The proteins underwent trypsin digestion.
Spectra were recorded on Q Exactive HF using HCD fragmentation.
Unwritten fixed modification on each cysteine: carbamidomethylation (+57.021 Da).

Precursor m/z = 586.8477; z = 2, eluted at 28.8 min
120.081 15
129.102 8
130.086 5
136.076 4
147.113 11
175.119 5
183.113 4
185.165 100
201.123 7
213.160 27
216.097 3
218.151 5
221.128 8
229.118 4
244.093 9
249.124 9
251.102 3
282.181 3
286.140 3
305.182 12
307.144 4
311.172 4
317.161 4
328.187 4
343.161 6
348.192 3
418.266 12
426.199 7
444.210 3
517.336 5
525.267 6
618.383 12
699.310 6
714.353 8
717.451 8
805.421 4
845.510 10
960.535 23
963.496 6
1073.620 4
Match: VLDGAVTVLSAK
Probability correct: 0.99
Modified residues: none
Theoretical neutral mass: 1171.6812 Da
Precursor error: -0.3 ppm
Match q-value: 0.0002
Explained peaks: y1-H2O = 129.102; y1-NH3 = 130.086; y1 = 147.113; a2 = 185.165; y2-NH3 = 201.123; b2 = 213.160; y2 = 218.151; int. LD = 229.118; int. DGA = 244.093; int. LDG = 286.140; y3 = 305.182; b3 = 328.187; int. DGAV = 343.161; y4 = 418.266; y5 = 517.336; y6 = 618.383; y7 = 717.451; y9 = 845.510; y10 = 960.535; y11 = 1073.620